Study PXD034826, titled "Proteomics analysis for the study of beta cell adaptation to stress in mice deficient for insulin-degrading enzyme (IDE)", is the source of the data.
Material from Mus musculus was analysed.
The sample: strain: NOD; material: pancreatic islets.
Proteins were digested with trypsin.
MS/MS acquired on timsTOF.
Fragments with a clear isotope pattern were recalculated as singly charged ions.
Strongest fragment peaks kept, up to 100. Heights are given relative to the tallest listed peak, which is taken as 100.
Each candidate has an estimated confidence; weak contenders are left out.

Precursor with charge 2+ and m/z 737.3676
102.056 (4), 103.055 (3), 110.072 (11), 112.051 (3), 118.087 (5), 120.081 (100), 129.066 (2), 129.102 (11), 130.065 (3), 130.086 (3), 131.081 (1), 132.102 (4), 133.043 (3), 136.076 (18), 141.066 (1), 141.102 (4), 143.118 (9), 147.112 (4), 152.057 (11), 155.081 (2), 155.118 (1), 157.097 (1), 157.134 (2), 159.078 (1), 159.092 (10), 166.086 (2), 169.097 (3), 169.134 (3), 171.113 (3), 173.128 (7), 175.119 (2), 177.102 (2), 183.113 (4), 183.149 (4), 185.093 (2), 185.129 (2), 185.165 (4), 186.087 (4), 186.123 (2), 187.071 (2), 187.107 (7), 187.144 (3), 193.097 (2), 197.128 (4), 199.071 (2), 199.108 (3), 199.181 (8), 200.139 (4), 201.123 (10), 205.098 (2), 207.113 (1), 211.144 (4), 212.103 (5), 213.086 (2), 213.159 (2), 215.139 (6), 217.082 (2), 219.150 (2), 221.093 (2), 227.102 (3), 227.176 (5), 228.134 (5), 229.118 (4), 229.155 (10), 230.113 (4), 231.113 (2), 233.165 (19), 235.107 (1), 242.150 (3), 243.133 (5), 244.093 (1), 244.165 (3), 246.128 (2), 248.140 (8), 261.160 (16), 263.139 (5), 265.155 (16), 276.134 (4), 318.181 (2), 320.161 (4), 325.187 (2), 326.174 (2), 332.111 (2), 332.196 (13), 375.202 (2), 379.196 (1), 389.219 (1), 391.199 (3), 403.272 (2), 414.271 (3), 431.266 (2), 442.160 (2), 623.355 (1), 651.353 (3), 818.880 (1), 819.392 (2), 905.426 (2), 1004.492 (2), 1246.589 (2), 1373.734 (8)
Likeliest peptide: FIAVGYVDDTQFV
Chance of being right: 75%
Precursor neutral mass: 1472.721 Da
Marked peaks: 118.087 y1, 120.081 immonium F, 136.076 immonium Y, 228.134 int AVG, 233.165 a2, 261.160 b2, 265.155 y2, 320.161 int VGY, 332.111 int DDT, 332.196 b3, 375.202 y3-H2O, 391.199 int AVGY, 403.272 a4, 431.266 b4, 623.355 a6, 651.353 b6